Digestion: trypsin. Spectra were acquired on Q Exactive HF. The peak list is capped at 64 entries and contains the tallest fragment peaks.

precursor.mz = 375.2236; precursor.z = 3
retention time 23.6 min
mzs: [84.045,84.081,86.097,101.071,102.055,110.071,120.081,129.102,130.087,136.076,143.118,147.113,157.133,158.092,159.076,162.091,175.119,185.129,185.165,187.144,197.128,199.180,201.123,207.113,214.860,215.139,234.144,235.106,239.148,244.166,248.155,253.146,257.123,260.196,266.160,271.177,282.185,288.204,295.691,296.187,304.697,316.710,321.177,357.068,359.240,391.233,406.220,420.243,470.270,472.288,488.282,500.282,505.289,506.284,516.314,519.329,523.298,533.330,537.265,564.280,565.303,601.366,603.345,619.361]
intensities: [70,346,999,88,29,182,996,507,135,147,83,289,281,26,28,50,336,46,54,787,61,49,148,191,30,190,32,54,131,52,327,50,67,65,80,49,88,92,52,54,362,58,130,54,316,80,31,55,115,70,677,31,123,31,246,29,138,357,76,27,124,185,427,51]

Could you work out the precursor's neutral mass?
1122.649 Da, where the mass equals 3 times (m/z − 1.00728).

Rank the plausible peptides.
{"HKASVIEALR": 0.99}

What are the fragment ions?
| m/z | ion |
|---|---|
| 86.097 | immonium L/I |
| 488.282 | y(4) |
| 84.081 | immonium K-NH3 |
| 175.119 | y(1) |
| 359.240 | y(3) |
| 601.366 | y(5) |
| 110.071 | immonium H |
| 523.298 | b(5) |
| 505.289 | b(5)-H2O |
| 470.270 | y(4)-H2O |
| 288.204 | y(2) |
| 266.160 | b(2) |
| 84.045 | immonium E-H2O |
| 619.361 | b(6)-NH3 |
| 253.146 | b(5)-H2O^2+ |
| 271.177 | y(2)-NH3 |
| 406.220 | b(4)-H2O |
| 102.055 | immonium E |
| 158.092 | y(1)-NH3 |

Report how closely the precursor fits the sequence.
Calc. m/z 375.2243, error -1.8 ppm.

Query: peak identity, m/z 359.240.
It is y(3) at m/z 359.240: the last 3 residues (ALR), charge 1+.

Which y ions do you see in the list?
y1, y2, y3, y4 and y5.